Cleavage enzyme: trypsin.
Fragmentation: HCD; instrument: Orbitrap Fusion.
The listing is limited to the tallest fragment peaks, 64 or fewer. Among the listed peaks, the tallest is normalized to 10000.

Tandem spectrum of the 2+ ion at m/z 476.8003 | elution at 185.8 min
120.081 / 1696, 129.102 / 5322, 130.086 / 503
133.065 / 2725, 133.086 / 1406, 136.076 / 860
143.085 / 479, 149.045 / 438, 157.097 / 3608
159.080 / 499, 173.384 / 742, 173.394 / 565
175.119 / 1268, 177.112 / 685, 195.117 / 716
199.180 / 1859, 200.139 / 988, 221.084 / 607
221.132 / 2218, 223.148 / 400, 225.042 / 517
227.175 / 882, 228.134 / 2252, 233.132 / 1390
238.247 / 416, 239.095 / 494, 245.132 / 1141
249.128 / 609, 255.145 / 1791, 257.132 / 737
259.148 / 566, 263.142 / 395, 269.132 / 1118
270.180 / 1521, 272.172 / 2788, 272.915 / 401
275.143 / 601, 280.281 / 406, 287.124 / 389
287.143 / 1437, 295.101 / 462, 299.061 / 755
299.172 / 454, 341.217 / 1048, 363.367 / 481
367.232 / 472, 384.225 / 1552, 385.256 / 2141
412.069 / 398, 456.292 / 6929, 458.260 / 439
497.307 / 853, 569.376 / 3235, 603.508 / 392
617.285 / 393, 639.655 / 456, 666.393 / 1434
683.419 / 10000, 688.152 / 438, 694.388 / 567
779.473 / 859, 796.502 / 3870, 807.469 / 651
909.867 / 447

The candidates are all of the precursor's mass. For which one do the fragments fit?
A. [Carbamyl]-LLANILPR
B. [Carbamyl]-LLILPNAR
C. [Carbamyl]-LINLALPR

Option C: [Carbamyl]-LINLALPR.

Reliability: 0.90
Peaks accounted for:
  129.102 a1
  157.097 b1
  175.119 y1
  200.139 internal IN-28
  228.134 internal IN
  255.145 y2-17
  270.180 b2
  272.172 y2
  299.172 internal NLA
  341.217 internal INL
  384.225 b3
  385.256 y3
  456.292 y4
  497.307 b4
  569.376 y5
  666.393 y6-17
  683.419 y6
  779.473 y7-17
  796.502 y7